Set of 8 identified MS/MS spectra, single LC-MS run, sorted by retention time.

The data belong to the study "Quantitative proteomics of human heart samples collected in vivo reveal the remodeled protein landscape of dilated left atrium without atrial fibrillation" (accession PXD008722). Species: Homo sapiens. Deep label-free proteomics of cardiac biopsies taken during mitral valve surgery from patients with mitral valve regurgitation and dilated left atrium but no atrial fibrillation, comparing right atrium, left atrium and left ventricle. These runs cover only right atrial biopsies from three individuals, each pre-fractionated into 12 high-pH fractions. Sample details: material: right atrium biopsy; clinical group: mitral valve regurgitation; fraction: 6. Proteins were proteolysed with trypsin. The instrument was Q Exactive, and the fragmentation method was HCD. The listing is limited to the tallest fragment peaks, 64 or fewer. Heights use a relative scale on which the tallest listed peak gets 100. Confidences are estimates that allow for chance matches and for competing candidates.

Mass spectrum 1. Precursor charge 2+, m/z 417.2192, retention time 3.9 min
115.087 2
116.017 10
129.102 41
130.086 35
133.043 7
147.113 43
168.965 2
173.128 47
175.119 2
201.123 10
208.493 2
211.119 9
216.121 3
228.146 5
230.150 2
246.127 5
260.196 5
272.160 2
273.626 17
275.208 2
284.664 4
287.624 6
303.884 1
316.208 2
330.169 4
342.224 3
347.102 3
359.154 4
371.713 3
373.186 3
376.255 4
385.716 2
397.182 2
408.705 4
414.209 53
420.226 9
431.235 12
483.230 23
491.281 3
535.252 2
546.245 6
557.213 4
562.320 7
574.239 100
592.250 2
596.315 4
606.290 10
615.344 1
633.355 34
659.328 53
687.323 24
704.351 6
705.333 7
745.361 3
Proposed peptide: ARADC[Carbamidomethyl]IK
Posterior probability: 0.99
Alternatives: -
Mods: carbamidomethylation on C5
Bonds covered: 5 of 6
Protein's organism: Homo sapiens
What each peak is:
115.087 2 unknown
116.017 10 unknown
129.102 41 y1-18
130.086 35 y1-17
133.043 7 imm(C(cam))
147.113 43 y1
168.965 2 unknown
173.128 47 unknown
175.119 2 unknown
201.123 10 unknown
208.493 2 unknown
211.119 9 b2-17
216.121 3 unknown
228.146 5 b2
230.150 2 unknown
246.127 5 unknown
260.196 5 y2
272.160 2 unknown
273.626 17 unknown
275.208 2 unknown
284.664 4 unknown
287.624 6 b5^2+
303.884 1 unknown
316.208 2 unknown
330.169 4 unknown
342.224 3 unknown
347.102 3 internal ADC[Carbamidomethyl]
359.154 4 unknown
371.713 3 unknown
373.186 3 y6-17^2+
376.255 4 unknown
385.716 2 unknown
397.182 2 b4-17
408.705 4 prec-17^2+
414.209 53 b4
420.226 9 y3
431.235 12 unknown
483.230 23 unknown
491.281 3 unknown
535.252 2 y4
546.245 6 a5
557.213 4 b5-17
562.320 7 unknown
574.239 100 b5
592.250 2 unknown
596.315 4 unknown
606.290 10 y5
615.344 1 unknown
633.355 34 unknown
659.328 53 a6
687.323 24 b6
704.351 6 unknown
705.333 7 unknown
745.361 3 y6-17
Probable second peptide in the scan: SLAADTKK, charge 2, m/z 417.24; its peaks: b2 201.123, b3 272.160, y2 275.208, y3 376.255, y4 491.281, y5 562.320, y6 633.355

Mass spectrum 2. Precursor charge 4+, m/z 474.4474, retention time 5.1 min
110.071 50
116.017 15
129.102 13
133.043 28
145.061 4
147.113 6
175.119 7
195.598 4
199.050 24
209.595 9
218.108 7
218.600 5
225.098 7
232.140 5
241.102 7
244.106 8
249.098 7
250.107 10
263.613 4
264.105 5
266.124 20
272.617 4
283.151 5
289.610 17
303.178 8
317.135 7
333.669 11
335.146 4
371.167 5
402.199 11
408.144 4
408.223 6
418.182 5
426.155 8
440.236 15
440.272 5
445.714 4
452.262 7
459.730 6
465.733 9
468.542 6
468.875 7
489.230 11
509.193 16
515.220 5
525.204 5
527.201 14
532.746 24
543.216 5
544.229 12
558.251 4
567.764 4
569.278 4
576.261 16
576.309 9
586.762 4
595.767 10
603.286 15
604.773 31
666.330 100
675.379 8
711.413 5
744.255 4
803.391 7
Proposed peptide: HQC[Carbamidomethyl]TC[Carbamidomethyl]GSSSSHPEHAGR
Posterior probability: 0.99
Alternatives: -
Mods: carbamidomethylation on C3 and carbamidomethylation on C5
Bonds covered: 15 of 16
Protein's organism: Homo sapiens
What each peak is:
110.071 50 imm(H)
116.017 15 unknown
129.102 13 unknown
133.043 28 imm(C(cam))
145.061 4 internal GS
147.113 6 unknown
175.119 7 y1
195.598 4 unknown
199.050 24 unknown
209.595 9 unknown
218.108 7 unknown
218.600 5 unknown
225.098 7 internal SH
232.140 5 y2
241.102 7 unknown
244.106 8 unknown
249.098 7 b2-17
250.107 10 unknown
263.613 4 unknown
264.105 5 b4^2+
266.124 20 b2
272.617 4 unknown
283.151 5 unknown
289.610 17 unknown
303.178 8 y3
317.135 7 unknown
333.669 11 y6^2+
335.146 4 unknown
371.167 5 unknown
402.199 11 y7^2+
408.144 4 b3-18
408.223 6 unknown
418.182 5 unknown
426.155 8 b3
440.236 15 y4
440.272 5 unknown
445.714 4 y8^2+
452.262 7 unknown
459.730 6 unknown
465.733 9 unknown
468.542 6 unknown
468.875 7 unknown
489.230 11 y9^2+
509.193 16 b4-18
515.220 5 unknown
525.204 5 unknown
527.201 14 b4
532.746 24 y10^2+
543.216 5 unknown
544.229 12 unknown
558.251 4 unknown
567.764 4 unknown
569.278 4 y5
576.261 16 y11^2+
576.309 9 unknown
586.762 4 unknown
595.767 10 y12-18^2+
603.286 15 unknown
604.773 31 y12^2+
666.330 100 y6
675.379 8 unknown
711.413 5 unknown
744.255 4 b6
803.391 7 y7

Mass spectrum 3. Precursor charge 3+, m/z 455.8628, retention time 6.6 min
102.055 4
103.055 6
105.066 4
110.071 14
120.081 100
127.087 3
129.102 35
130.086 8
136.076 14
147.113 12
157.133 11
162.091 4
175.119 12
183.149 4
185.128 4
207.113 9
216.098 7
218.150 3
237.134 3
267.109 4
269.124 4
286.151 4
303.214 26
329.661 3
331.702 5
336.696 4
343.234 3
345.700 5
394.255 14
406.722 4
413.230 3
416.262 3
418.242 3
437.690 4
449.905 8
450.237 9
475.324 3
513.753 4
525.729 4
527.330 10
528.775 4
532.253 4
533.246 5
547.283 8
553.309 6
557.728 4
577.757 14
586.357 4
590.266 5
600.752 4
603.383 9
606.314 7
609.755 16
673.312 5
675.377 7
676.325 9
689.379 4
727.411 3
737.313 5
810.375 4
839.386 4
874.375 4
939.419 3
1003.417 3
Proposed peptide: FSQEHEEM[Oxidation]NAK
Posterior probability: 0.99
Alternatives: -
Mods: oxidation on M8
Bonds covered: 6 of 10
Protein's organism: Homo sapiens
What each peak is:
102.055 4 imm(E)
103.055 6 unknown
105.066 4 unknown
110.071 14 imm(H)
120.081 100 imm(F)
127.087 3 unknown
129.102 35 y1-18
130.086 8 y1-17
136.076 14 unknown
147.113 12 y1
157.133 11 unknown
162.091 4 unknown
175.119 12 unknown
183.149 4 unknown
185.128 4 unknown
207.113 9 a2
216.098 7 unknown
218.150 3 y2
237.134 3 unknown
267.109 4 unknown
269.124 4 unknown
286.151 4 unknown
303.214 26 unknown
329.661 3 unknown
331.702 5 unknown
336.696 4 unknown
343.234 3 unknown
345.700 5 unknown
394.255 14 unknown
406.722 4 unknown
413.230 3 unknown
416.262 3 unknown
418.242 3 unknown
437.690 4 y7^2+
449.905 8 unknown
450.237 9 unknown
475.324 3 unknown
513.753 4 unknown
525.729 4 unknown
527.330 10 unknown
528.775 4 unknown
532.253 4 unknown
533.246 5 unknown
547.283 8 unknown
553.309 6 unknown
557.728 4 y9-17^2+
577.757 14 y10-64^2+
586.357 4 unknown
590.266 5 y5-18
600.752 4 y10-18^2+
603.383 9 unknown
606.314 7 unknown
609.755 16 y10^2+
673.312 5 y6-64
675.377 7 unknown
676.325 9 unknown
689.379 4 unknown
727.411 3 unknown
737.313 5 y6
810.375 4 y7-64
839.386 4 unknown
874.375 4 y7
939.419 3 y8-64
1003.417 3 y8

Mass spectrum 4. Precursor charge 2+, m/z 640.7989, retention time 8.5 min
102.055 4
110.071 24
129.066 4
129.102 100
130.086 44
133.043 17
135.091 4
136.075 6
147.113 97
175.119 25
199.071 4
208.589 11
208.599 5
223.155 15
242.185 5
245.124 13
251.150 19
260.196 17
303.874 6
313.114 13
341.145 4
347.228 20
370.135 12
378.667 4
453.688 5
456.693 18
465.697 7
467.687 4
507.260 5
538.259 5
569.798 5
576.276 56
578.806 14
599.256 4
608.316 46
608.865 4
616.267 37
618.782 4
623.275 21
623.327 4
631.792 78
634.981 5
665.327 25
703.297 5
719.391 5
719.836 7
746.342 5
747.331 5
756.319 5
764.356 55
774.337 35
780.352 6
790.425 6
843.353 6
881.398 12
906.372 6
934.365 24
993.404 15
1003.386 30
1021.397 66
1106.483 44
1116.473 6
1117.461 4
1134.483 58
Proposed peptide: ENRTDSAC[Carbamidomethyl]SLK
Posterior probability: 0.99
Alternatives: -
Mods: carbamidomethylation on C8
Bonds covered: 9 of 10
Protein's organism: Homo sapiens
What each peak is:
102.055 4 a1
110.071 24 unknown
129.066 4 unknown
129.102 100 y1-18
130.086 44 y1-17
133.043 17 imm(C(cam))
135.091 4 unknown
136.075 6 unknown
147.113 97 y1
175.119 25 unknown
199.071 4 unknown
208.589 11 unknown
208.599 5 unknown
223.155 15 unknown
242.185 5 y2-18
245.124 13 unknown
251.150 19 unknown
260.196 17 y2
303.874 6 unknown
313.114 13 unknown
341.145 4 unknown
347.228 20 y3
370.135 12 unknown
378.667 4 b7-18^2+
453.688 5 unknown
456.693 18 unknown
465.697 7 unknown
467.687 4 b8^2+
507.260 5 y4
538.259 5 unknown
569.798 5 unknown
576.276 56 y10^2+
578.806 14 unknown
599.256 4 unknown
608.316 46 unknown
608.865 4 unknown
616.267 37 b5
618.782 4 unknown
623.275 21 unknown
623.327 4 unknown
631.792 78 prec-18^2+
634.981 5 unknown
665.327 25 y6
703.297 5 b6
719.391 5 unknown
719.836 7 unknown
746.342 5 a7
747.331 5 unknown
756.319 5 b7-18
764.356 55 unknown
774.337 35 b7
780.352 6 y7
790.425 6 unknown
843.353 6 unknown
881.398 12 y8
906.372 6 a8
934.365 24 b8
993.404 15 a9
1003.386 30 b9-18
1021.397 66 b9
1106.483 44 a10
1116.473 6 b10-18
1117.461 4 b10-17
1134.483 58 b10

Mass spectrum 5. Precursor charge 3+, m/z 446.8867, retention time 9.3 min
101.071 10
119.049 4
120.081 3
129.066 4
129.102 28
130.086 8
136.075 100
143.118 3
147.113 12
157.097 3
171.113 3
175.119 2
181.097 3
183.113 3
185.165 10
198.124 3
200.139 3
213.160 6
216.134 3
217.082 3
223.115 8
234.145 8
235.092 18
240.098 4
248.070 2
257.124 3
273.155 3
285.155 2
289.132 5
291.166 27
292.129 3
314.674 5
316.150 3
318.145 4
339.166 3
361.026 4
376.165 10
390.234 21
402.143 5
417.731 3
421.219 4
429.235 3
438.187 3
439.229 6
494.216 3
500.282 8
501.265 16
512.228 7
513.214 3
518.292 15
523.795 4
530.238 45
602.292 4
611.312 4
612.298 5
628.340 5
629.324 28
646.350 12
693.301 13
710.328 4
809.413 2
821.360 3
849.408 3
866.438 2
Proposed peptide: KC[Carbamidomethyl]SPGYQQVGSK
Posterior probability: 0.99
Alternatives: -
Mods: carbamidomethylation on C2
Bonds covered: 10 of 11
Protein's organism: Homo sapiens
What each peak is:
101.071 10 imm(Q)
119.049 4 unknown
120.081 3 unknown
129.066 4 unknown
129.102 28 y1-18
130.086 8 y1-17
136.075 100 imm(Y)
143.118 3 unknown
147.113 12 y1
157.097 3 internal VG
171.113 3 unknown
175.119 2 unknown
181.097 3 unknown
183.113 3 unknown
185.165 10 unknown
198.124 3 unknown
200.139 3 unknown
213.160 6 unknown
216.134 3 y2-18
217.082 3 unknown
223.115 8 unknown
234.145 8 y2
235.092 18 unknown
240.098 4 unknown
248.070 2 internal C[Carbamidomethyl]S
257.124 3 internal QQ
273.155 3 y3-18
285.155 2 internal QVG
289.132 5 b2
291.166 27 y3
292.129 3 internal YQ
314.674 5 y6-18^2+
316.150 3 unknown
318.145 4 internal PGY
339.166 3 unknown
361.026 4 unknown
376.165 10 b3
390.234 21 y4
402.143 5 internal C[Carbamidomethyl]SPG
417.731 3 unknown
421.219 4 unknown
429.235 3 unknown
438.187 3 unknown
439.229 6 unknown
494.216 3 unknown
500.282 8 y5-18
501.265 16 y5-17
512.228 7 b5-18
513.214 3 b5-17
518.292 15 y5
523.795 4 unknown
530.238 45 b5
602.292 4 unknown
611.312 4 unknown
612.298 5 unknown
628.340 5 y6-18
629.324 28 y6-17
646.350 12 y6
693.301 13 b6
710.328 4 unknown
809.413 2 y7
821.360 3 b7
849.408 3 y8-17
866.438 2 y8

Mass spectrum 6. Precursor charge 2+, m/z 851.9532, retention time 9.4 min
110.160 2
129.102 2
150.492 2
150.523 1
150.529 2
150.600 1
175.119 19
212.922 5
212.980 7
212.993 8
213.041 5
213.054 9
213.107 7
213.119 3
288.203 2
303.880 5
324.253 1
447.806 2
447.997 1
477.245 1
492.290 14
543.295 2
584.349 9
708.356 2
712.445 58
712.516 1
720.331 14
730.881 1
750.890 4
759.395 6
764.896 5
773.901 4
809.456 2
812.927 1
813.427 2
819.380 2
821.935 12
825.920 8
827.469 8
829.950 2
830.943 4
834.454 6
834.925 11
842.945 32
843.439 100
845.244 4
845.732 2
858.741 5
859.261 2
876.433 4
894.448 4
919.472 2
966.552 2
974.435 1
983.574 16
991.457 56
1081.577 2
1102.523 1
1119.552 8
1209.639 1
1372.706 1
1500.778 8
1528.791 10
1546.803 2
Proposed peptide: GKGAYQDRDKPAQIR
Posterior probability: 0.99
Alternatives: -
Mods: none
Bonds covered: 9 of 14
Protein's organism: Homo sapiens
What each peak is:
110.160 2 unknown
129.102 2 unknown
150.492 2 unknown
150.523 1 unknown
150.529 2 unknown
150.600 1 unknown
175.119 19 y1
212.922 5 unknown
212.980 7 unknown
212.993 8 unknown
213.041 5 unknown
213.054 9 unknown
213.107 7 unknown
213.119 3 unknown
288.203 2 y2
303.880 5 unknown
324.253 1 unknown
447.806 2 unknown
447.997 1 unknown
477.245 1 b5
492.290 14 y8^2+
543.295 2 unknown
584.349 9 y5
708.356 2 b13^2+
712.445 58 y6
712.516 1 unknown
720.331 14 b7
730.881 1 y12^2+
750.890 4 unknown
759.395 6 y13^2+
764.896 5 b14^2+
773.901 4 unknown
809.456 2 y7-18
812.927 1 unknown
813.427 2 unknown
819.380 2 unknown
821.935 12 unknown
825.920 8 unknown
827.469 8 y7
829.950 2 unknown
830.943 4 unknown
834.454 6 unknown
834.925 11 unknown
842.945 32 prec-18^2+
843.439 100 prec-17^2+
845.244 4 unknown
845.732 2 unknown
858.741 5 unknown
859.261 2 unknown
876.433 4 b8
894.448 4 unknown
919.472 2 unknown
966.552 2 y8-17
974.435 1 b9-17
983.574 16 y8
991.457 56 b9
1081.577 2 y9-17
1102.523 1 b10-17
1119.552 8 b10
1209.639 1 y10-17
1372.706 1 y11-17
1500.778 8 unknown
1528.791 10 b14
1546.803 2 unknown

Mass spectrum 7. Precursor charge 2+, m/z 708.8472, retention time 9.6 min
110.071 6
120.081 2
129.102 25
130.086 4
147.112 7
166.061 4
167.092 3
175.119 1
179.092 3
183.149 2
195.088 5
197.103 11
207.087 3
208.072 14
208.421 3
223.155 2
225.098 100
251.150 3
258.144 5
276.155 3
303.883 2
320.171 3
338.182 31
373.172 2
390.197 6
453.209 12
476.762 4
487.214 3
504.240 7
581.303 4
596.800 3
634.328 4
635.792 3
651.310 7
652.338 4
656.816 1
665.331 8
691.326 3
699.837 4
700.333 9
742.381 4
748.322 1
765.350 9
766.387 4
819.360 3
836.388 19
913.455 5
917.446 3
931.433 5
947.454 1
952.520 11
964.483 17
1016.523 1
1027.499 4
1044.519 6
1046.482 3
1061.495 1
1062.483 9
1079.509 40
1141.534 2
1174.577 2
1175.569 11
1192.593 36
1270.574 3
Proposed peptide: SHIDKANFNNEK
Posterior probability: 0.99
Alternatives: -
Mods: none
Bonds covered: 11 of 11
Protein's organism: Homo sapiens
What each peak is:
110.071 6 imm(H)
120.081 2 imm(F)
129.102 25 y1-18
130.086 4 y1-17
147.112 7 y1
166.061 4 unknown
167.092 3 unknown
175.119 1 unknown
179.092 3 unknown
183.149 2 unknown
195.088 5 unknown
197.103 11 a2
207.087 3 b2-18
208.072 14 unknown
208.421 3 unknown
223.155 2 internal HI-28
225.098 100 b2
251.150 3 internal HI
258.144 5 y2-18
276.155 3 y2
303.883 2 unknown
320.171 3 b3-18
338.182 31 b3
373.172 2 y3-17
390.197 6 y3
453.209 12 b4
476.762 4 unknown
487.214 3 y4-17
504.240 7 y4
581.303 4 b5
596.800 3 y10^2+
634.328 4 b6-18
635.792 3 b11^2+
651.310 7 y5
652.338 4 b6
656.816 1 y11-17^2+
665.331 8 y11^2+
691.326 3 unknown
699.837 4 prec-18^2+
700.333 9 prec-17^2+
742.381 4 unknown
748.322 1 y6-17
765.350 9 y6
766.387 4 b7
819.360 3 y7-17
836.388 19 y7
913.455 5 b8
917.446 3 unknown
931.433 5 unknown
947.454 1 y8-17
952.520 11 unknown
964.483 17 y8
1016.523 1 unknown
1027.499 4 b9
1044.519 6 unknown
1046.482 3 unknown
1061.495 1 y9-18
1062.483 9 y9-17
1079.509 40 y9
1141.534 2 b10
1174.577 2 y10-18
1175.569 11 y10-17
1192.593 36 y10
1270.574 3 b11

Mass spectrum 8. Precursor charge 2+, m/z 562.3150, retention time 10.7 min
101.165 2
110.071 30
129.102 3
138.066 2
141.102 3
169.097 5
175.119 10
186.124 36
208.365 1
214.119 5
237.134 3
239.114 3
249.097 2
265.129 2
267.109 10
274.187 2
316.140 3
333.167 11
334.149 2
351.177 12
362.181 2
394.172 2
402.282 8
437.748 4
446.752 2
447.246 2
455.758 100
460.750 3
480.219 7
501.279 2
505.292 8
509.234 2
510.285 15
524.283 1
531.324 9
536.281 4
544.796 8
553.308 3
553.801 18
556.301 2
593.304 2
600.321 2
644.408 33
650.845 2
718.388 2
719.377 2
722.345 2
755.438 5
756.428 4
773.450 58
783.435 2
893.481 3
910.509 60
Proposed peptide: NVHELEKVR
Posterior probability: 0.99
Alternatives: -
Mods: none
Bonds covered: 8 of 8
Protein's organism: Homo sapiens
What each peak is:
101.165 2 unknown
110.071 30 imm(H)
129.102 3 unknown
138.066 2 unknown
141.102 3 unknown
169.097 5 unknown
175.119 10 y1
186.124 36 a2
208.365 1 unknown
214.119 5 b2
237.134 3 internal VH
239.114 3 internal HE-28
249.097 2 internal HE-18
265.129 2 unknown
267.109 10 internal HE
274.187 2 y2
316.140 3 unknown
333.167 11 b3-18
334.149 2 b3-17
351.177 12 b3
362.181 2 unknown
394.172 2 unknown
402.282 8 y3
437.748 4 unknown
446.752 2 y7-18^2+
447.246 2 y7-17^2+
455.758 100 y7^2+
460.750 3 unknown
480.219 7 b4
501.279 2 unknown
505.292 8 y8^2+
509.234 2 internal HELE
510.285 15 unknown
524.283 1 unknown
531.324 9 y4
536.281 4 unknown
544.796 8 unknown
553.308 3 prec-18^2+
553.801 18 prec-17^2+
556.301 2 unknown
593.304 2 b5
600.321 2 unknown
644.408 33 y5
650.845 2 unknown
718.388 2 unknown
719.377 2 unknown
722.345 2 b6
755.438 5 y6-18
756.428 4 y6-17
773.450 58 y6
783.435 2 unknown
893.481 3 y7-17
910.509 60 y7